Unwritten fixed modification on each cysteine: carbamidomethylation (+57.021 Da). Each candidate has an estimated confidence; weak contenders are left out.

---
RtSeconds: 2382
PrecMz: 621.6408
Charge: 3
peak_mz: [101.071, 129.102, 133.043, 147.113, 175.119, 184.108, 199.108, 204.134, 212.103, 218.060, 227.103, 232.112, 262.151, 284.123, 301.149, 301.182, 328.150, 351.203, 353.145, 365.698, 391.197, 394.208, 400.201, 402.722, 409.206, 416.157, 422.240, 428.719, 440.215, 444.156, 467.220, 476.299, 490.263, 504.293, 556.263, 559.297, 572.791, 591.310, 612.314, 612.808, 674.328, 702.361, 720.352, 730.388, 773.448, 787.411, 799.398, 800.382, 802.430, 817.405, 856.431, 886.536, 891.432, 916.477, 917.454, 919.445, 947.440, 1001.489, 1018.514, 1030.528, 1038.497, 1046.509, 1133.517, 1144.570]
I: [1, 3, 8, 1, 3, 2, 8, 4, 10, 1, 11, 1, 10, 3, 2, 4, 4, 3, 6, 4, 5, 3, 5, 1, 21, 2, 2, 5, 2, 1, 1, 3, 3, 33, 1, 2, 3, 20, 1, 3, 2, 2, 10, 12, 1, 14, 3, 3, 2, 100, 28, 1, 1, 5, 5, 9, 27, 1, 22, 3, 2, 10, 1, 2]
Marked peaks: 175.119: y1; 262.151: y2; 391.197: y3; 490.263: y4; 591.310: y5; 720.352: y6; 817.405: y7; 409.206: y7²⁺; 916.477: y8; 1133.517: y10; 504.293: b4; 730.388: b6; 365.698: b6²⁺; 787.411: b7; 394.208: b7²⁺; 947.440: b8; 1046.509: b9; 799.398: y7-H2O; 800.382: y7-NH3; 400.201: y7-H2O²⁺; 476.299: a4; 919.445: a8; 1018.514: a9; 199.108: int(PE-CO); 218.060: int(GC); 227.103: int(PE); 284.123: int(PEG); 328.150: int(PET); 444.156: int(PEGC); 556.263: int(PETVE); 133.043: imm. C(cam)
Call: RYALPEGCVPETVESR - very high, 99%
Calculated mass: 1861.8992 Da; Intensity explained: 77%; Cleavages seen: 11 of 15; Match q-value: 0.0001; Observed mass: 1861.901 Da; Residues the ladder does not order: R1-L4, P5-E6

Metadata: Protease used: trypsin. Mass spectrometer: Q Exactive. Fragmentation method: HCD.